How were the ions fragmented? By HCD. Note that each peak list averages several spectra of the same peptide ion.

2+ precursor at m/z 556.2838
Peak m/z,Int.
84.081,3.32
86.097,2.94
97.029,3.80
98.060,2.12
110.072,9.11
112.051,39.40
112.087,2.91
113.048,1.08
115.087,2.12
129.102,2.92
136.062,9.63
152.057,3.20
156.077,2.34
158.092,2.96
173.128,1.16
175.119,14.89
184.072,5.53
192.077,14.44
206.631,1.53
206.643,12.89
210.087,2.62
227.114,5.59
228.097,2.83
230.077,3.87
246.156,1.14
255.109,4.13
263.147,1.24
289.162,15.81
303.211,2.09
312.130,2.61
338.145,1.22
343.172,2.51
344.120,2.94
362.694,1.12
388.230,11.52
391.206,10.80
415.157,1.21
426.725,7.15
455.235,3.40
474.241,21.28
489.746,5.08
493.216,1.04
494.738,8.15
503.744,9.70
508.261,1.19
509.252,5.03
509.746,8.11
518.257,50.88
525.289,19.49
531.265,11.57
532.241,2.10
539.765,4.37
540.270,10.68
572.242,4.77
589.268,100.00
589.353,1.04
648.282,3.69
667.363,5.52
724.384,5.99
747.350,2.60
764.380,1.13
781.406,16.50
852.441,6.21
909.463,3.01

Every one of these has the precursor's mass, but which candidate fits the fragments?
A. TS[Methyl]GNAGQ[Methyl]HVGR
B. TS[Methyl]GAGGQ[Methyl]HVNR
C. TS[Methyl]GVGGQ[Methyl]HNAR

TS[Methyl]GAGGQ[Methyl]HVNR, choice B.

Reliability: high, 99%
Fragment assignments:
110.072,imm. H
112.087,imm. R-NH3
158.092,y1-NH3+
175.119,y1+
289.162,y2+
362.694,y6++
388.230,y3+
391.206,y7++
426.725,y8++
455.235,y9++
508.261,y4-NH3+
525.289,y4+
667.363,y5+
724.384,y6+
764.380,y7-NH3+
781.406,y7+
852.441,y8+
909.463,y9+